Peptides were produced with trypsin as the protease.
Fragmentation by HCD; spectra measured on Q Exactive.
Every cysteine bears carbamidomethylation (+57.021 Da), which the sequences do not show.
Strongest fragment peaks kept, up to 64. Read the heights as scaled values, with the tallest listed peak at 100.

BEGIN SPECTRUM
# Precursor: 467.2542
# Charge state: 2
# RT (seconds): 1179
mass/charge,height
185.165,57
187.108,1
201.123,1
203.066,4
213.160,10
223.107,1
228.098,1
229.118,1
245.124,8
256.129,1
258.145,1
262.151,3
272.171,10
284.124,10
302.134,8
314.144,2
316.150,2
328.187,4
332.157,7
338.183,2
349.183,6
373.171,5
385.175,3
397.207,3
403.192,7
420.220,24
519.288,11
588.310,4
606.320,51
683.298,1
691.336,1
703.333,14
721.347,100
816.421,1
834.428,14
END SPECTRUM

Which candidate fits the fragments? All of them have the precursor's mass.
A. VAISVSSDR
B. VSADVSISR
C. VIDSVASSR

Answer: C

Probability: 99%
Annotated peaks:
262.151,y2+ +SR
349.183,y3+ +S
420.220,y4+ +A
519.288,y5+ +V
606.320,y6+ +S
721.347,y7+ +D
834.428,y8+ +I
213.160,b2+ +VI
328.187,b3+ +D
245.124,y2-NH3+
332.157,y3-NH3+
403.192,y4-NH3+
588.310,y6-H2O+
703.333,y7-H2O+
816.421,y8-H2O+
397.207,b4-H2O+
185.165,a2+
187.108,internal SV
201.123,internal ID-CO
203.066,internal DS
229.118,internal ID
258.145,internal SVA
284.124,internal DSV-H2O
302.134,internal DSV
316.150,internal IDS
373.171,internal DSVA